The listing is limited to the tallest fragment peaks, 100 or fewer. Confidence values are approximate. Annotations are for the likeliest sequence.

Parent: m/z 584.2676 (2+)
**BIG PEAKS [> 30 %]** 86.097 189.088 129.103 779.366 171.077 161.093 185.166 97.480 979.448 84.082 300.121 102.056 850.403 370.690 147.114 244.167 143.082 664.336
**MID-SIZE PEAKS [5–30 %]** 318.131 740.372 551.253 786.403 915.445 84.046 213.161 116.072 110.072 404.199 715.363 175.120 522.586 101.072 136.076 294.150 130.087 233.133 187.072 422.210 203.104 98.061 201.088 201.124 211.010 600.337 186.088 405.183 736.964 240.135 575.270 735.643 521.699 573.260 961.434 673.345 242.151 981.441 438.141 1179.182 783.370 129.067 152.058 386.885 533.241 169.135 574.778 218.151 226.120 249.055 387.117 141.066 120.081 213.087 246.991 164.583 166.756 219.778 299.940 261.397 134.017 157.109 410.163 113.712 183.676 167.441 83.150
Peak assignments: y(1)+ +K = 147.114 | y(2)+ +M[Oxidation] = 294.150 | y(3)+ +Q = 422.210 | y(4)+ +E = 551.253 | y(5)+ +L = 664.336 | y(6)+ +D = 779.366 | y(7)+ +A = 850.403 | y(8)+ +E = 979.448 | b(2)+ +ST = 189.088 | b(3)+ +E = 318.131 | y(1)-H2O+ = 129.103 | y(1)-NH3+ = 130.087 | y(3)-H2O+ = 404.199 | y(3)-NH3+ = 405.183 | y(4)-H2O+ = 533.241 | y(5)-CH4SO+ = 600.337 | y(6)-CH4SO+ = 715.363 | y(7)-CH4SO+ = 786.403 | y(8)-CH4SO+ = 915.445 | y(8)-H2O+ = 961.434 | b(2)-H2O+ = 171.077 | b(3)-H2O+ = 300.121 | a(2)+ = 161.093 | imm(E-H2O) = 84.046 | imm(K-NH3) = 84.082 | imm(L/I) = 86.097 | imm(Q) = 101.072 | imm(E) = 102.056
Call: STEADLEQM[Oxidation]K
ID confidence: 0.99
Modifications: oxidation on M9 | Elemental formula: C46H78N12O21S | Cleavages seen: 8 of 9 | Measured neutral mass: 1166.521 Da | Cleavage: one end was not made by the enzyme | Order not fixed by the main ion series: S1-T2

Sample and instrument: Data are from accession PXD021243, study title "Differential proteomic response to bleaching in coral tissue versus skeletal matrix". Inner skeleton pieces sonicated in urea/bicarbonate, reduced with TCEP, alkylated with iodoacetamide, trypsin digested, desalted on spin columns; label-free nanoLC-MS/MS on a fused silica capillary column with Q Exactive Plus. Digested with trypsin. The method of fragmentation was HCD.